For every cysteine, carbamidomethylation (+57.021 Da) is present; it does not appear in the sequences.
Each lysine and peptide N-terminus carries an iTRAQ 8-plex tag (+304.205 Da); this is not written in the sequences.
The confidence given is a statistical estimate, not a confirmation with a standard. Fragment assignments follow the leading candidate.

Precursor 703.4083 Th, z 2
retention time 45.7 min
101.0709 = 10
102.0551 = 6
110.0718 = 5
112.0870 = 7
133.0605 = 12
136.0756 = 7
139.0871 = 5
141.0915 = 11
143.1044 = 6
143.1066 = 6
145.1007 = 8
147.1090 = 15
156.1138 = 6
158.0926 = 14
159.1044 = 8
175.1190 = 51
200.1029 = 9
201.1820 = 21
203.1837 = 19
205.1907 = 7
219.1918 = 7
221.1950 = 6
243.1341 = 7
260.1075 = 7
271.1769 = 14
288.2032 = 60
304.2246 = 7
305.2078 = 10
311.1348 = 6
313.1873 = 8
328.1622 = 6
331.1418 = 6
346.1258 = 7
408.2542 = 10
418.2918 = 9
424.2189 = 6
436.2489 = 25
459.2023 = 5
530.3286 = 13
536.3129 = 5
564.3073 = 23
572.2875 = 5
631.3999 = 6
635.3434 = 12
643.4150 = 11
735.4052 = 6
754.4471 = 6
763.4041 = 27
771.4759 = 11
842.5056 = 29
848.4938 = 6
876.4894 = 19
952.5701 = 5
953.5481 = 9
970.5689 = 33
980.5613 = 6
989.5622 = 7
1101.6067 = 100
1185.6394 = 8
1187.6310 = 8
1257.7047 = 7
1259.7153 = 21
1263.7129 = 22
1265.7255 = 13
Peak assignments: 175.1190: y1 +R | 288.2032: y2 +L | 530.3286: y4 +LE | 643.4150: y5 +L | 771.4759: y6 +Q | 842.5056: y7 +A | 970.5689: y8 +Q | 436.2489: b1 +M | 564.3073: b2 +Q | 635.3434: b3 +A | 763.4041: b4 +Q | 876.4894: b5 +L | 989.5622: b6 +L | 158.0926: y1-NH3 | 271.1769: y2-NH3 | 754.4471: y6-NH3 | 952.5701: y8-H2O | 953.5481: y8-NH3 | 1101.6067: b7-NH3 | 408.2542: a1 | 536.3129: a2 | 848.4938: a5 | 200.1029: int QA | 243.1341: int LE | 313.1873: int AQL | 328.1622: int QAQ | 101.0709: Imm-Q | 102.0551: Imm-E | 112.0870: Imm-R-NH3
Rank 1: MQAQLLELR
Confidence: almost certain
Lower-ranked matches: none found
Modifications: only the fixed ones | Mass error: -3.2 ppm | Backbone bonds with an ion: 8 of 8 | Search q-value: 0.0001 | Protein match: GRIP1 associated protein 1 (GRIPAP1, A0A452G5X5) | Observed mass: 1404.802 Da | Order not fixed by the main ion series: none

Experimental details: Source organism: Capra hircus. Enzyme: trypsin. MS used: Q Exactive HF.